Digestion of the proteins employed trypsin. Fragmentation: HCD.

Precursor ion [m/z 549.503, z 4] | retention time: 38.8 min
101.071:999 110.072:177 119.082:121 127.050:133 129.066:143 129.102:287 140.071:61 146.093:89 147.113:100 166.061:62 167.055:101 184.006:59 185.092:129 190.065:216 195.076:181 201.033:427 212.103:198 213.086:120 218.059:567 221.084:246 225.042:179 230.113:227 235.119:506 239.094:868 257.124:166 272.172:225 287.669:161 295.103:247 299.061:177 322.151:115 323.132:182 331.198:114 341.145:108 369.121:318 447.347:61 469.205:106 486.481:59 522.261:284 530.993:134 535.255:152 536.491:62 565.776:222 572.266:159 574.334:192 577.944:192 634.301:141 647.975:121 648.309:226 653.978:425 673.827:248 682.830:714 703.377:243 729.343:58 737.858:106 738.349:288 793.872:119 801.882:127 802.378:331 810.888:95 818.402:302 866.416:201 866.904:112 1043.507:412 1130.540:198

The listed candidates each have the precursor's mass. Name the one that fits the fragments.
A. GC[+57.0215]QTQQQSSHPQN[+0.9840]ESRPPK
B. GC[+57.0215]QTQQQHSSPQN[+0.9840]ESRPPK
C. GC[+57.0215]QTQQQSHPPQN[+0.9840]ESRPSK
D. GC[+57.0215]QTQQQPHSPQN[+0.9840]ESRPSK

GC[+57.0215]QTQQQPHSPQN[+0.9840]ESRPSK (D).

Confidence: highly likely
Ions assigned: 147.113 y1 +K, 331.198 y3 +PS, 574.334 y5 +SR, 287.669 y5++, 703.377 y6 +E, 818.402 y7 +N[+0.9840], 1043.507 y9 +PQ, 522.261 y9++, 1130.540 y10 +S, 565.776 y10++, 634.301 y11++ +H, 682.830 y12++ +P, 810.888 y14++ +QQ, 218.059 b2 +GC[+57.0215], 129.102 y1-H2O, 673.827 y12-H2O++, 737.858 y13-H2O++, 738.349 y13-NH3++, 801.882 y14-H2O++, 802.378 y14-NH3++, 866.416 y15-NH3++, 190.065 a2, 322.151 internal PHS, 341.145 internal PQN[+0.9840], 101.071 immonium Q, 110.072 immonium H